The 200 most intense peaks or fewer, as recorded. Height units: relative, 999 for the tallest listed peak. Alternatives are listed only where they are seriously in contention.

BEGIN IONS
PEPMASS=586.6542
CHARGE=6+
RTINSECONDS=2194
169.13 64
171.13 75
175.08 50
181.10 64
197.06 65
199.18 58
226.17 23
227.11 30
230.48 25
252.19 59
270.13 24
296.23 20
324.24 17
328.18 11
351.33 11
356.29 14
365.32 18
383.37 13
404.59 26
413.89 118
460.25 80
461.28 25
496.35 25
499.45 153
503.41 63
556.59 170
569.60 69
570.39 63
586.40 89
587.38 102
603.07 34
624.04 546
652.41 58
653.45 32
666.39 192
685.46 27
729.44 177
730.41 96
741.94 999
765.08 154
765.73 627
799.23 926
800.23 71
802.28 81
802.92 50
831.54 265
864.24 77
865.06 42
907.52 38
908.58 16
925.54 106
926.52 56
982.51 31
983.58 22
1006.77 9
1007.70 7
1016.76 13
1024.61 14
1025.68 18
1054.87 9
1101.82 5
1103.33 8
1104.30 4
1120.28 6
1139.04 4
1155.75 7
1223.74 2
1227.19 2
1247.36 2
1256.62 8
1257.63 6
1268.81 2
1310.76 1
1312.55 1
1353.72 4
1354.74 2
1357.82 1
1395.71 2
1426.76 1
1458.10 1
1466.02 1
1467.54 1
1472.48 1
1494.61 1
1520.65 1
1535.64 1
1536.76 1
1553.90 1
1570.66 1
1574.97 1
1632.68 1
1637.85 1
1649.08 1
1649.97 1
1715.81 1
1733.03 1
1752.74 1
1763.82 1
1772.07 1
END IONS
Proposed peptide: SSVKTPEPVVPTAPELRPSTSTDRPVTPKPTSR
Chance of being right: 99%
Backbone bonds with an ion: 11 of 32
Organism: Homo sapiens
Order not shown by the fragments: S1-T5, P6-E7, A13-E15, L16-R24, P25-T27, P28-K29, P30-R33
Identified fragments:
ion	m/z
y22³⁺	799.23
y23³⁺	831.54
y18³⁺	666.39
b7	729.44
y21³⁺	765.08
b8²⁺	413.89
b9	925.54
b7 M+1	730.41
y4	460.25
b5	503.41
b5²⁺	252.19
b9 M+1	926.52
b9-H2O	907.52
y9	982.51
y6	685.46
y4 M+1	461.28
y9 M+1	983.58
b9-H2O M+1	908.58

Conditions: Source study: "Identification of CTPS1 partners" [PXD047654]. The sample was prepared from Homo sapiens. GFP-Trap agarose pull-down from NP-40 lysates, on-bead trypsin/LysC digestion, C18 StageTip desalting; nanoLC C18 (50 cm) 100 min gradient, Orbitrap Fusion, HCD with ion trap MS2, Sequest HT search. Recorded for this sample: strain: HEK293T; material: cells; extract: GFP-Trap immunoprecipitate, on-bead tryptic digest. enzyme=trypsin. Instrument and fragmentation method: Orbitrap Fusion, HCD. Fragments were measured at unit resolution, so match them within 0.5 m/z.